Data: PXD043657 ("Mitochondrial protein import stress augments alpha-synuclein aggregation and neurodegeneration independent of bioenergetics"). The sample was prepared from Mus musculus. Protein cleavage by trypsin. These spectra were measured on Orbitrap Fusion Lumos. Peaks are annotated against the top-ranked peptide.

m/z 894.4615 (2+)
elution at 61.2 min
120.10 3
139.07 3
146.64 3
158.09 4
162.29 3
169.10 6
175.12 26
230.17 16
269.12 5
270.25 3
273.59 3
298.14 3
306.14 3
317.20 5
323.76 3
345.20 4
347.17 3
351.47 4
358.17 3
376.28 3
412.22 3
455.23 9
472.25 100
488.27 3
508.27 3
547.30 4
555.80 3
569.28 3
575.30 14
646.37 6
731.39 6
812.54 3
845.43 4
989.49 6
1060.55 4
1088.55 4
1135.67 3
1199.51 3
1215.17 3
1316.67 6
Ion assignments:
* 158.09 = y1-NH3
* 169.10 = PA internal
* 175.12 = y1
* 230.17 = tag ion
* 298.14 = PAE internal
* 317.20 = b1
* 358.17 = y3-NH3
* 455.23 = y4-NH3
* 472.25 = y4
* 488.27 = b4
* 547.30 = a5
* 575.30 = b5
* 731.39 = b7
* 845.43 = b8
* 989.49 = b10
* 1060.55 = a11
* 1088.55 = b11
* 1316.67 = b13
Putative peptide: [+229.1629]-SGGGSVGNGSVLDPAER
Match confidence: high, 99%
Runners-up: n/a
Modified residues: a TMT 6/10/11-plex tag on the N-terminus; Calculated monoisotopic mass: 1786.9012 Da; Matched intensity: 75%; Bonds covered: 9 of 16; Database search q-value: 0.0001; From protein: Isoform PLEC-0,1C of Plectin (Plec, Q9QXS1-6); Location: 44-60; Protein's organism: Mus musculus; Order not shown by the fragments: V6-G7, G9-S10, L12-D13, P14-E16